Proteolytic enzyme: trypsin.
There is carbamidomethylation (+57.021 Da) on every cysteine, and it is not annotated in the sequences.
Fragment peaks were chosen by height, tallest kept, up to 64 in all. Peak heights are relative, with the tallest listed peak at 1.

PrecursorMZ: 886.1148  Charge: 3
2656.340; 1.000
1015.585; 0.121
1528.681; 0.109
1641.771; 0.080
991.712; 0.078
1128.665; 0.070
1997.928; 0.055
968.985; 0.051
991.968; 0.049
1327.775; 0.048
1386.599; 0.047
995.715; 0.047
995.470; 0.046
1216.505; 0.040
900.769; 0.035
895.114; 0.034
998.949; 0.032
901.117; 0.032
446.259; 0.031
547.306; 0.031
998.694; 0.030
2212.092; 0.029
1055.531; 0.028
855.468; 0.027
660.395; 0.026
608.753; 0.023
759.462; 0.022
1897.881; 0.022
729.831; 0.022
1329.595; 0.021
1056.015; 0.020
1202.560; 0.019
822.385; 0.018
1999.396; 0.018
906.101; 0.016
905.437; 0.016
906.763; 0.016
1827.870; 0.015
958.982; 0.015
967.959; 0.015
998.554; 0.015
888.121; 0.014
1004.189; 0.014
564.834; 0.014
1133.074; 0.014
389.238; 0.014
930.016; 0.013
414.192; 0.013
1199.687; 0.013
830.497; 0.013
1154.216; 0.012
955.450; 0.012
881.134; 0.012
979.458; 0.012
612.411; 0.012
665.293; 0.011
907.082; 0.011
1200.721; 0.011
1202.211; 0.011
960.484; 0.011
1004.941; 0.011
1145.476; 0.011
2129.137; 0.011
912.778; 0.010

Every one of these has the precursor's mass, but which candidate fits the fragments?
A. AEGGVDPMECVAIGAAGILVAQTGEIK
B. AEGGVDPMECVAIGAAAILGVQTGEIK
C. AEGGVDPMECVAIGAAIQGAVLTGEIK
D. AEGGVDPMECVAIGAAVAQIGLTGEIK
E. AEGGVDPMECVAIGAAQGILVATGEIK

Candidate C.

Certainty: 0.99
Fragment assignments:
- 389.238: y3
- 446.259: y4
- 547.306: y5
- 660.395: y6
- 759.462: y7
- 830.497: y8
- 1015.585: y10
- 1128.665: y11
- 564.834: y11^2
- 1199.687: y12
- 1327.775: y14
- 414.192: b5
- 1145.476: b11
- 1216.505: b12
- 1329.595: b13
- 1386.599: b14
- 1528.681: b16
- 1641.771: b17
- 1897.881: b20
- 998.554: y10-NH3
- 2656.340: parent